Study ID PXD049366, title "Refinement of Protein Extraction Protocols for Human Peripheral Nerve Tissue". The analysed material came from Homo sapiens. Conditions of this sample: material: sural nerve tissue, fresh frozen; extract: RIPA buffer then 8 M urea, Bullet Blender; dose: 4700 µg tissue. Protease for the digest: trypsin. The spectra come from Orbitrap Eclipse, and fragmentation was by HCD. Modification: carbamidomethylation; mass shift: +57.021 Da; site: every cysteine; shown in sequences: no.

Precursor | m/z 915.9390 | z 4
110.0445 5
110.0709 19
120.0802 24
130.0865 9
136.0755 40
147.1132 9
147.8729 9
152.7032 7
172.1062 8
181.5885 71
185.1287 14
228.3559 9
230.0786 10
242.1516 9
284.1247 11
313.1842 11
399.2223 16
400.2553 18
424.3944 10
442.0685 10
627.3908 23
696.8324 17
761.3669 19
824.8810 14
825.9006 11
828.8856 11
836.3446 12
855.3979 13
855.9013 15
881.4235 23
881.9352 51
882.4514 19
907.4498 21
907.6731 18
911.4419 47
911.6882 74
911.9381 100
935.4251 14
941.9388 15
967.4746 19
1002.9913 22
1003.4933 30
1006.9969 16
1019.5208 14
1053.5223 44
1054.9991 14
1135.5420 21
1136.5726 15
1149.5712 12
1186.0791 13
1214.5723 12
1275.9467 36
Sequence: LAVDNMQYLGEGTYTATALQAANDMFEDARPGVK, probability 0.90
PTMs: none | Monoisotopic mass: 3659.7236 Da | Matched intensity: 51% | Backbone bonds with an ion: 12 of 33 | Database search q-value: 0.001 | Source protein: Collagen alpha-1(XXVIII) chain (COL28A1, Q2UY09) | Protein positions: 863-896 | Organism: Homo sapiens | Measured neutral mass: 3659.727 Da | Residues whose order the peaks leave open: L1-A2, V3-D4, N5-Y8, L9-Y14, T17-A18, Q20-D24, M25-D28, A29-R30, P31-V33
Assigned peaks:
120.0802  imm(F)
130.0865  y1-NH3
136.0755  imm(Y)
147.1132  y1
185.1287  b2
313.1842  internal-ALQ
399.2223  b4
400.2553  y4
627.3908  y6
824.8810  y15++
881.4235  y16++
911.4419  prec-H2O++++
911.6882  prec-NH3++++
911.9381  prec-NH3++++ isotope
935.4251  b8
967.4746  y18++
1002.9913  y19++
1003.4933  y19++ isotope
1053.5223  y20++
1149.5712  y10